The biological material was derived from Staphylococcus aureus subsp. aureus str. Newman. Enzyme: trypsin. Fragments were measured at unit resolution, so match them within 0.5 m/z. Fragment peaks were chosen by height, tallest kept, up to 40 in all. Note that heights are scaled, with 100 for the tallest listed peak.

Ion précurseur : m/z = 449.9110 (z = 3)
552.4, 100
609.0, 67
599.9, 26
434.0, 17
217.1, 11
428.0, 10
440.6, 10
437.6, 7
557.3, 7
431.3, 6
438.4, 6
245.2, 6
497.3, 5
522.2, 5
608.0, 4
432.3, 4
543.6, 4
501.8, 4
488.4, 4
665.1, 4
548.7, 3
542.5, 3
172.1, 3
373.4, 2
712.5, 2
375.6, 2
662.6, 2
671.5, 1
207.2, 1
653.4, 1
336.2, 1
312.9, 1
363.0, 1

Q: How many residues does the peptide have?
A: It has 11 residues.

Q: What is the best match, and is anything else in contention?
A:
1. MLTEQEKDIIK (confidence 0.99)

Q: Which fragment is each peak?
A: 217.1 -> a2, 245.2 -> b2, 437.6 -> y7 2+, 501.8 -> y8 2+, 552.4 -> y9 2+, 599.9 -> y10-H2O 2+, 609.0 -> y10 2+

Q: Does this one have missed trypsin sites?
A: 1, after K7.

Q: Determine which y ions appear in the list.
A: y7, y8, y9 and y10.